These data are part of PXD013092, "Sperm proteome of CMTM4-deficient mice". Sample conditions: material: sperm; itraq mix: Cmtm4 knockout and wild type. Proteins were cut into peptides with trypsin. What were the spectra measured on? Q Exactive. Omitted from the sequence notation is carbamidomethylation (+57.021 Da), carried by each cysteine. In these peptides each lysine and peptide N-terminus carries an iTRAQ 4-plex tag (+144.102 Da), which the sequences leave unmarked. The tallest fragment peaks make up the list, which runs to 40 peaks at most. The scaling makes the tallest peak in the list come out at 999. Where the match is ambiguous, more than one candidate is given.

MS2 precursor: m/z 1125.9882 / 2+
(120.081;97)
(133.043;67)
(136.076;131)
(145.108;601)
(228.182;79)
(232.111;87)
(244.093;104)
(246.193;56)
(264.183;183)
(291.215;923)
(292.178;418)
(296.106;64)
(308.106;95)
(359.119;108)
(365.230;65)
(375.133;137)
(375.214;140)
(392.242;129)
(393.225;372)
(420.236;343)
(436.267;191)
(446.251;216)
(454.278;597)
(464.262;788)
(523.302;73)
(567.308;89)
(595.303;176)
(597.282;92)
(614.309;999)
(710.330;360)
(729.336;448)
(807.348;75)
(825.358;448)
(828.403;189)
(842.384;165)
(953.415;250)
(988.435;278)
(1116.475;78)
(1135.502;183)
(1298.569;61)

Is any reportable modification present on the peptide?
No modification to report.

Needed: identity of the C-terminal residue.
K (lysine).

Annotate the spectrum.
y1 +K 291.215
y2 +Y 454.278
y3 +C 614.309
y4 +D 729.336
y5 +V 828.403
y6 +C 988.435
y7 +F 1135.502
y8 +Y 1298.569
b1 +F 292.178
b2 +T 393.225
b3 +A 464.262
b4 +M 595.303
b5 +D 710.330
b6 +D 825.358
b7 +Q 953.415
b8 +Y 1116.475
y3-NH3 597.282
b2-H2O 375.214
b3-H2O 446.251
b6-H2O 807.348
a1 264.183
a2 365.230
a3 436.267
a4 567.308
internal DQ 244.093
internal FC 308.106
internal DDQ 359.119
internal CVD 375.133
immonium F 120.081
immonium C(cam) 133.043
immonium Y 136.076
whole tag 145.108

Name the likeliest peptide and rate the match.
FTAMDDQYFCVDCYK
Match confidence: confident
Other contenders: nothing close

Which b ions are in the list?
b1, b2, b3, b4, b5, b6, b7 and b8.

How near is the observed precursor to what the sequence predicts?
Compared with the calculated m/z (1125.9910), the error amounts to -2.5 ppm.

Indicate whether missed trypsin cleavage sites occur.
No site was missed.